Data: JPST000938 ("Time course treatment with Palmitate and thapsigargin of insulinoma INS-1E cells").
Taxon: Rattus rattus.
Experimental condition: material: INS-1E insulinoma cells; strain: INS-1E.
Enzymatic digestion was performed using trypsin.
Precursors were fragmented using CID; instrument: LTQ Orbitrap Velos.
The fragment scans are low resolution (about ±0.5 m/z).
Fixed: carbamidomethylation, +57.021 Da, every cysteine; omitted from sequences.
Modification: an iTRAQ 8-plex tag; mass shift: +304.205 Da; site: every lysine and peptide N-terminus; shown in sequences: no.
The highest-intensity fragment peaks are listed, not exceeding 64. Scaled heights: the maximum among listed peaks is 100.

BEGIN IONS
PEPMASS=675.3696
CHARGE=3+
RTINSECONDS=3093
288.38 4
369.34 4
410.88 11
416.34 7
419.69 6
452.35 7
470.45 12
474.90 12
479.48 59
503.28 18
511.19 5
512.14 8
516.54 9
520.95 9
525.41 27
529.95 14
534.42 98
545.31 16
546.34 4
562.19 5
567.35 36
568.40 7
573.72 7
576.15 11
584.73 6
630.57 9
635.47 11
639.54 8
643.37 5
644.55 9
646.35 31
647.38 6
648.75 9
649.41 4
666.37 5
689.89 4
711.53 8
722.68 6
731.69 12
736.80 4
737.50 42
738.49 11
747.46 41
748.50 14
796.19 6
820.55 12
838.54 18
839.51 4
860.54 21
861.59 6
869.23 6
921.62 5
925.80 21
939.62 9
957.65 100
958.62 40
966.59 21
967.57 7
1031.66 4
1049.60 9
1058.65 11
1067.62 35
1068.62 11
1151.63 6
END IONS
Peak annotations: 288.38 is y2, 416.34 is y3, 452.35 is b1, 470.45 is y8-H2O 2+, 479.48 is y8 2+, 520.95 is y9-H2O 2+, 525.41 is b7-H2O 2+, 529.95 is y9 2+, 534.42 is b7 2+, 545.31 is y4, 546.34 is y4 isotope, 567.35 is b2, 568.40 is b2 isotope, 630.57 is b9-H2O 2+, 635.47 is y11-H2O 2+, 639.54 is b9 2+, 644.55 is y11 2+, 646.35 is y5, 647.38 is y5 isotope, 666.37 is b3, 689.89 is b10 2+, 731.69 is b11-H2O 2+, 737.50 is b4, 738.49 is b4 isotope, 747.46 is y6, 748.50 is y6 isotope, 820.55 is b5-H2O, 838.54 is b5, 839.51 is b5 isotope, 860.54 is y7, 861.59 is y7 isotope, 869.23 is b13 2+, 925.80 is b14 2+, 939.62 is y8-H2O, 957.65 is y8, 958.62 is y8 isotope, 966.59 is b6, 967.57 is b6 isotope, 1049.60 is b7-H2O, 1058.65 is y9, 1067.62 is b7, 1068.62 is b7 isotope
Candidate: FDVATQTPLTTEQLR
Confidence in the match: 0.99
Not ruled out: none found
PTMs: only the fixed ones
Precursor error: -1.1 ppm
Intensity explained: 84%
Bonds covered: 14 of 14
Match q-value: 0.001
From protein: Alanine--tRNA ligase, mitochondrial (Aars2, D3ZX08)
Residues: 664-678
Neutral mass: 2023.087 Da
Residues whose order the peaks leave open: none